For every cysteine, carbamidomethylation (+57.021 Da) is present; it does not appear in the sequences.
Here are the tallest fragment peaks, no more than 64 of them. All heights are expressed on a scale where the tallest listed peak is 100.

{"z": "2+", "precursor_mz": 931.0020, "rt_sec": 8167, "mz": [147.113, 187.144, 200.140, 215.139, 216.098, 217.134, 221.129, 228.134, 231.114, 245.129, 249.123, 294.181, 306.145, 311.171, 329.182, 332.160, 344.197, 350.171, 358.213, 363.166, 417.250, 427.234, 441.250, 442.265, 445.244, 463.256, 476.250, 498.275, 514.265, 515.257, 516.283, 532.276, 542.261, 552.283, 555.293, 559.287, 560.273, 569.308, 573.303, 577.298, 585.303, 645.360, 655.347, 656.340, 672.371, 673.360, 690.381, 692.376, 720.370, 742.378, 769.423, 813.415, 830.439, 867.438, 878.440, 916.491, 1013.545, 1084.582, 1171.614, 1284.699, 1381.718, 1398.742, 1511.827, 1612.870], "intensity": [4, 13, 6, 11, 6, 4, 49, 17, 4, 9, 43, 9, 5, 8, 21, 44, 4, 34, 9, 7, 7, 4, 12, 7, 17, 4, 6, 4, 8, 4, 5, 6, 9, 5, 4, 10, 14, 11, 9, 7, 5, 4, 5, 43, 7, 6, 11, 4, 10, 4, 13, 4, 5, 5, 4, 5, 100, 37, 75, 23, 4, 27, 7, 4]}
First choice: TFTLNLSAPFISQFFK, 0.99
PTMs: none
Calculated mass: 1859.9822 Da
Mass error: +3.9 ppm
Protein match: Adenosine kinase (Adk, Q64640)
Protein's organism: Rattus norvegicus
Observed mass: 1859.989 Da
Stretches of unproven order: T1-F2
Identified fragments:
y_1	147.11
int(TL-CO)	187.14
int(LN-CO)	200.14
int(TL)	215.14
int(SQ)	216.10
int(PF-CO)	217.13
a_2	221.13
int(LN)	228.13
b_2-H2O	231.11
int(PF)	245.13
b_2	249.12
y_2	294.18
int(TLN-H2O)	311.17
int(TLN)	329.18
b_3-H2O	332.16
b_3	350.17
int(PFI)	358.21
int(SQF)	363.17
y_3	441.25
int(TLNL)	442.27
b_4-H2O	445.24
b_4	463.26
int(FTLN)	476.25
y_8-H2O²⁺	498.28
y_4-NH3	552.28
b_5-H2O	559.29
b_5-NH3	560.27
y_4	569.31
int(PFISQ)	573.30
b_5	577.30
y_5	656.34
b_6-H2O	672.37
b_6-NH3	673.36
b_6	690.38
int(PFISQF)	720.37
y_6	769.42
b_8-H2O	830.44
y_7	916.49
y_8	1013.55
y_9	1084.58
y_10	1171.61
y_11	1284.70
y_12-NH3	1381.72
y_12	1398.74
y_13	1511.83
y_14	1612.87

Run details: This sample is of Rattus norvegicus origin. Sample details: strain: Sprague-Dawley; material: liver; treatment: none (standard diet alone); dose: 0 mg/kg body weight; medium: standard diet; time: 12 weeks. Proteolysis was carried out with trypsin. Precursors were fragmented using HCD; instrument: Q Exactive.